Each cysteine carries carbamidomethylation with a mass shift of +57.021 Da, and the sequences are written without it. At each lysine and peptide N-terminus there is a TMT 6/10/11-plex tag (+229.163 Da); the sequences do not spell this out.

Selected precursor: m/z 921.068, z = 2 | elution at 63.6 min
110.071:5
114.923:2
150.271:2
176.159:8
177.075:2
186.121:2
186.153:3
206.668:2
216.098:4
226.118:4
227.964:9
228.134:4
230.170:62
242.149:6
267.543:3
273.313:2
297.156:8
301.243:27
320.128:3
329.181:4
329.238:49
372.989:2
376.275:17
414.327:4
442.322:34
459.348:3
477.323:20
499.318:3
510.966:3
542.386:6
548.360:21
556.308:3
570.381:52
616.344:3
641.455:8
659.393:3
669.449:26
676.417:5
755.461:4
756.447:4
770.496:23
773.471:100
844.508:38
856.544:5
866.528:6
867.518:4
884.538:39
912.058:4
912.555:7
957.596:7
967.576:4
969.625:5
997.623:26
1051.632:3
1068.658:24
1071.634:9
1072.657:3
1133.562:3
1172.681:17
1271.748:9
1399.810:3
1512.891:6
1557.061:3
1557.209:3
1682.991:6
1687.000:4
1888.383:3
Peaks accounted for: [(376.275, "y(1) +K"), (477.323, "y(2) +T"), (548.360, "y(3) +A"), (676.417, "y(4) +Q"), (773.471, "y(5) +P"), (844.508, "y(6) +A"), (957.596, "y(7) +I"), (1071.634, "y(8) +N"), (1172.681, "y(9) +T"), (1271.748, "y(10) +V"), (1399.810, "y(11) +Q"), (1512.891, "y(12) +I"), (329.238, "b(1) +V"), (442.322, "b(2) +I"), (570.381, "b(3) +Q"), (669.449, "b(4) +V"), (770.496, "b(5) +T"), (884.538, "b(6) +N"), (997.623, "b(7) +I"), (1068.658, "b(8) +A"), (659.393, "y(4)-NH3"), (755.461, "y(5)-H2O"), (756.447, "y(5)-NH3"), (866.528, "b(6)-H2O"), (867.518, "b(6)-NH3"), (1051.632, "b(8)-NH3"), (301.243, "a(1)"), (414.327, "a(2)"), (542.386, "a(3)"), (641.455, "a(4)"), (856.544, "a(6)"), (969.625, "a(7)"), (912.058, "precursor-H2O^2"), (912.555, "precursor-NH3^2"), (216.098, "int TN"), (226.118, "int PQ"), (228.134, "int QV"), (242.149, "int IQ"), (297.156, "int APQ"), (329.181, "int QVT"), (230.170, "whole tag")]
Possible peptides:
1. VIQVTNIAPQATK, secure
Molecular formula: C77[13C]8H147N19[15N]2O23
Calculated mass: 1840.1188 Da
Matched intensity: 89%
Source protein: Splicing factor SRp54 (Srp54, O61646)
Precursor neutral mass: 1840.121 Da
Residues the ladder does not order: none

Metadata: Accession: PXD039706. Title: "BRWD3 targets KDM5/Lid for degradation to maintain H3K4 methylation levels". Sample from Drosophila melanogaster. Sample conditions: material: embryos; time: 18-24 h after egg laying; extract: anti-HA immunoprecipitation; mixed conditions: BRWD3-HA IP and Oregon-R control IP, 3 replicates each. Digested with trypsin. Precursors were fragmented using HCD; instrument: Orbitrap Fusion.